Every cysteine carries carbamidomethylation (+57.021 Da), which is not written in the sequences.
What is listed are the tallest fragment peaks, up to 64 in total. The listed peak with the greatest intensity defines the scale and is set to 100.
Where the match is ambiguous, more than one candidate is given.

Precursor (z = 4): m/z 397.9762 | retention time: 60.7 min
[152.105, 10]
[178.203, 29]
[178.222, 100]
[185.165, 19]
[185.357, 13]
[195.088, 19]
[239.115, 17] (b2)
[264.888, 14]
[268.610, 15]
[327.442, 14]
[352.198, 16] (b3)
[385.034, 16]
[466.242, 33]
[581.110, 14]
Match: THLQHLRWK[GG]GAK (uncertain) or THLQHLRWKGAK[GG] (outside chance)
Neutral mass: 1587.876 Da

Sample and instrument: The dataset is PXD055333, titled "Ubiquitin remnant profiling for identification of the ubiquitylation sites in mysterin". Organism: Homo sapiens. Conditions of this sample: strain: HEK293T; material: cells; genotype: mysterin ATPase mutant (K2426A/K2775A) overexpression; extract: K-ε-GG ubiquitin remnant peptide enrichment. The peptides result from digestion with trypsin. Instrument: Orbitrap Fusion Lumos; fragmentation: HCD.